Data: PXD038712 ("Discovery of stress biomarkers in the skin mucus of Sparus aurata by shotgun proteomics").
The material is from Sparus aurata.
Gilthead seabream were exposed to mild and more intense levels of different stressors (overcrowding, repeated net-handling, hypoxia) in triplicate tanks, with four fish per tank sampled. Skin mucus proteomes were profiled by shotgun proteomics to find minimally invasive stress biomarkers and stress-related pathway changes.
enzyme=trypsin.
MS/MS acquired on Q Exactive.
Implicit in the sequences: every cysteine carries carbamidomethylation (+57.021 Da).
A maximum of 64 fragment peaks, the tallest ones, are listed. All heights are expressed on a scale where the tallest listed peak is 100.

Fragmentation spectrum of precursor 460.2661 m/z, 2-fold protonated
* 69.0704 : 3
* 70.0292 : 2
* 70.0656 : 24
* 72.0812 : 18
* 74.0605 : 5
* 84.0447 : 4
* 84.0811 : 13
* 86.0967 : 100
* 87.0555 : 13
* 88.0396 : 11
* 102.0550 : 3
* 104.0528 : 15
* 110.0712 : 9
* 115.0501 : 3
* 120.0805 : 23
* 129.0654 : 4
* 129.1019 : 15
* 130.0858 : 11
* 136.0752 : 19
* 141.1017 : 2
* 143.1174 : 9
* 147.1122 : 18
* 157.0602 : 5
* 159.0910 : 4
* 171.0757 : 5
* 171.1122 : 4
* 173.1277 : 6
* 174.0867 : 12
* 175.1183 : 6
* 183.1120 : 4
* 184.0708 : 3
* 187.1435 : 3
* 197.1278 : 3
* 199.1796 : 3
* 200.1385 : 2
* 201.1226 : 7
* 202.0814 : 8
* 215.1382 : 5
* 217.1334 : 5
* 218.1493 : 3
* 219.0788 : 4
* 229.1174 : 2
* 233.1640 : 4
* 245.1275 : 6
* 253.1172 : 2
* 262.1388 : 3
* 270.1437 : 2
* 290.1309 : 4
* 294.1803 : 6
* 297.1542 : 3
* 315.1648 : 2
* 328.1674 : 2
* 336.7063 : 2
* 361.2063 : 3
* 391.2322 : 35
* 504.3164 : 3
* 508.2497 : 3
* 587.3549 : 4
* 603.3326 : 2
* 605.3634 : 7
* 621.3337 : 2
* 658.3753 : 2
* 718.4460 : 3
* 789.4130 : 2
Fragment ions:
147.1122: y1 +K
294.1803: y2 +F
391.2322: y3 +P
504.3164: y4 +I
605.3634: y5 +T
718.4460: y6 +I
202.0814: b2 +NS
315.1648: b3 +I
129.1019: y1-H2O
130.0858: y1-NH3
587.3549: y5-H2O
184.0708: b2-H2O
297.1542: b3-H2O
87.0555: a1
174.0867: a2
173.1277: SI-CO internal
183.1120: SI-H2O internal
187.1435: IT-CO internal
197.1278: IT-H2O internal
201.1226: SI internal
215.1382: IT internal
217.1334: PF-CO internal
245.1275: PF internal
70.0656: immonium P
74.0605: immonium T
84.0811: immonium K-NH3
86.0967: immonium L/I
120.0805: immonium F
Assignment: NSITIPFK - near certain
Modifications: none
Chemical formula: C43H70N10O12
Monoisotopic mass: 918.5175 Da
Error: +0.2 ppm
Organism: Sparus aurata
Precursor neutral mass: 918.518 Da